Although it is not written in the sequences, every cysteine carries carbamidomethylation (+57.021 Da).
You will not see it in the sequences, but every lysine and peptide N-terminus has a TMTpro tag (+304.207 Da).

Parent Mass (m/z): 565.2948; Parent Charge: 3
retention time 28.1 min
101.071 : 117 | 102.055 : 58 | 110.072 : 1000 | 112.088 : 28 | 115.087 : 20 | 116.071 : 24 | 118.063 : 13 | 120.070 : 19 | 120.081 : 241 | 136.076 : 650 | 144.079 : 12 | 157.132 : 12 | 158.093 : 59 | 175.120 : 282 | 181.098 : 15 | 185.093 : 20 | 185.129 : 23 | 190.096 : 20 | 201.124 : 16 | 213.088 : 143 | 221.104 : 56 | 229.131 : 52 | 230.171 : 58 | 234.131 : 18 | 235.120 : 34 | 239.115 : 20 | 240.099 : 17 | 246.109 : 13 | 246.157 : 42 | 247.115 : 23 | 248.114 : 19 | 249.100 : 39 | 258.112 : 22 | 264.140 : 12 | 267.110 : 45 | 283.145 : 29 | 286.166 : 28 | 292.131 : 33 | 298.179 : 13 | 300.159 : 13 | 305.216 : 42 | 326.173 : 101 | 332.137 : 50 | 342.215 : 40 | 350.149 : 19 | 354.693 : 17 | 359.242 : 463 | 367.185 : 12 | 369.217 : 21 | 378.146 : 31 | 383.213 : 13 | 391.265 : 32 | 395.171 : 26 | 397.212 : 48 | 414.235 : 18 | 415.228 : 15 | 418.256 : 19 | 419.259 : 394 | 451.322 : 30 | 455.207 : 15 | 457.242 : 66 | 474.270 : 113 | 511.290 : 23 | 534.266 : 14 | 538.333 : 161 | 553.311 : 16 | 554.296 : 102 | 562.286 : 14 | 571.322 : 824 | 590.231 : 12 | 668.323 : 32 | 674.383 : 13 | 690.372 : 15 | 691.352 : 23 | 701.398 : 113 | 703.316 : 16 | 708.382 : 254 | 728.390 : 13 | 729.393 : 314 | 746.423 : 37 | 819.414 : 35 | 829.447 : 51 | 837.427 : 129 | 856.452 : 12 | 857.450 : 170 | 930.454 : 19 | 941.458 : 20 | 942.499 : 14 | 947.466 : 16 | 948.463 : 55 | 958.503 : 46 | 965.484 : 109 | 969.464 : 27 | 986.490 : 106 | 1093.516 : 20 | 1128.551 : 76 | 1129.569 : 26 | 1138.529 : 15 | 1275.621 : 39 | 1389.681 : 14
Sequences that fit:
1. NFYQEHPDLAR | 99%
Monoisotopic mass: 1692.8545 Da
Precursor error: +4.8 ppm
Matched intensity: 88%
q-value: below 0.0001
Order not shown by the fragments: none
Ion assignments:
  175.120 y1
  246.157 y2
  359.242 y3
  474.270 y4
  571.322 y5
  286.166 y5++
  708.382 y6
  354.693 y6++
  837.427 y7
  965.484 y8
  1128.551 y9
  1275.621 y10
  419.259 b1
  729.393 b3
  857.450 b4
  986.490 b5
  562.286 b6++
  668.323 b8++
  158.093 y1-NH3
  229.131 y2-NH3
  342.215 y3-NH3
  457.242 y4-NH3
  553.311 y5-H2O
  554.296 y5-NH3
  690.372 y6-H2O
  691.352 y6-NH3
  819.414 y7-H2O
  947.466 y8-H2O
  948.463 y8-NH3
  969.464 b5-NH3
  391.265 a1
  538.333 a2
  701.398 a3
  958.503 a5
  185.093 PD-CO internal
  185.129 LA internal
  213.088 PD internal
  235.120 HP internal
  239.115 EH-CO internal
  240.099 QE-H2O internal
  249.100 EH-H2O internal
  258.112 QE internal
  267.110 EH internal
  292.131 YQ internal
  300.159 DLA internal
  326.173 PDL internal
  350.149 HPD internal
  395.171 QEH internal
  397.212 PDLA internal
  101.071 imm(Q)
  102.055 imm(E)
  110.072 imm(H)
  112.088 imm(R-NH3)
  120.081 imm(F)
  136.076 imm(Y)
  305.216 tag ion

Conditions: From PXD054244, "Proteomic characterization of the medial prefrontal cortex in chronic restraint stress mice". Sample source (organism): Mus musculus. Conditions of this sample: material: medial prefrontal cortex. Digestion was done with trypsin. These spectra were measured on Orbitrap Fusion Lumos.